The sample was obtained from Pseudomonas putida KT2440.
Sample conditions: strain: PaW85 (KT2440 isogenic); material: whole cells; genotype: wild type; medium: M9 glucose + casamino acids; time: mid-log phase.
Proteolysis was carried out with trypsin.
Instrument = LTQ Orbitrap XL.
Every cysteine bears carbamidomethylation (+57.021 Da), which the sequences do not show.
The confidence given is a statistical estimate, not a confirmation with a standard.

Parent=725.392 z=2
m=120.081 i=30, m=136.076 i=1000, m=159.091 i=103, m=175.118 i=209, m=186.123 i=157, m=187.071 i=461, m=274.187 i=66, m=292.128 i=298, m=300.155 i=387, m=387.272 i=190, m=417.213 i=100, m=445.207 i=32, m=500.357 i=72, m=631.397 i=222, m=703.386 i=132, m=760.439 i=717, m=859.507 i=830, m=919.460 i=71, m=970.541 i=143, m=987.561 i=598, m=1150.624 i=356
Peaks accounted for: y1 +R (175.118) | y2 +V (274.187) | y3 +L (387.272) | y4 +I (500.357) | y5 +M (631.397) | y6 +E (760.439) | y7 +V (859.507) | y8 +Q (987.561) | y9 +Y (1150.624) | b2 +EG (187.071) | b3 +L (300.155) | y8-17 (970.541) | b4-18 (445.207) | int(YQ) (292.128) | immonium Y (136.076)
ID: EGLYQVEMILVR (prob. 0.70); or EGLYQVEMLLVR (prob. 0.30)
Observed mass: 1448.769 Da